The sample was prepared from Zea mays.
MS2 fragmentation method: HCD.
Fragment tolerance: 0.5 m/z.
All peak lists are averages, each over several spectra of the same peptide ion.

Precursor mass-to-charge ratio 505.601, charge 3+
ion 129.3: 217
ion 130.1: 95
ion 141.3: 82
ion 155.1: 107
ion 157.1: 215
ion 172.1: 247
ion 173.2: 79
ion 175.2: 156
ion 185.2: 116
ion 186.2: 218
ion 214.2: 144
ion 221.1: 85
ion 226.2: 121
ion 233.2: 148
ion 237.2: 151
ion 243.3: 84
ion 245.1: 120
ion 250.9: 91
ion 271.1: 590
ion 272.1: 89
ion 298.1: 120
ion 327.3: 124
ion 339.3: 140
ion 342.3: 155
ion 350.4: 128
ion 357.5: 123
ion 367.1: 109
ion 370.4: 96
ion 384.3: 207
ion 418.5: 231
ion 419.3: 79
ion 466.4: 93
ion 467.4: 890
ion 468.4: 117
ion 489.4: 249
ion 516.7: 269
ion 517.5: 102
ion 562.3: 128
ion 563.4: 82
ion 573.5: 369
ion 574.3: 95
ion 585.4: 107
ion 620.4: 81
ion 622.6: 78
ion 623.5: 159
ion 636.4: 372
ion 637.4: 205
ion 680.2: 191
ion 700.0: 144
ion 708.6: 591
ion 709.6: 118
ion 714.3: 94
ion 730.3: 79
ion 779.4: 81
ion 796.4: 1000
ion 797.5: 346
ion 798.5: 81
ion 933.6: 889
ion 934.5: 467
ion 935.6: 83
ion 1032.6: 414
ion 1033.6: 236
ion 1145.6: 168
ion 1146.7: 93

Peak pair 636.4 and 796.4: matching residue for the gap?
The interval measures 160.0 and matches cysteine (C) with carbamidomethylation, residue mass 160.0.

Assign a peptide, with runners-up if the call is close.
VGNVLVHC[+57.0215]FAGVSR [99%]

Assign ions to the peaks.
- b2 or y1-H2O, 157.1
- y1, 175.2
- a3, 243.3
- y2-NH3 or y5++, 245.1
- b3, 271.1
- b4, 370.4
- y4, 418.5
- y4 13C, 419.3
- b5-NH3, 466.4
- y8++, 467.4
- y5, 489.4
- y10++, 573.5
- y6, 636.4
- y6 13C, 637.4
- y12++, 680.2
- y13++, 708.6
- y7-NH3, 779.4
- y7, 796.4
- y7 13C, 797.5
- y8, 933.6
- y8 13C, 934.5
- y9, 1032.6
- y9 13C, 1033.6
- y10, 1145.6
- y10 13C, 1146.7

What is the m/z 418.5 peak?
Identity of m/z 418.5: y4 - the last 4 residues (GVSR), charge 1+.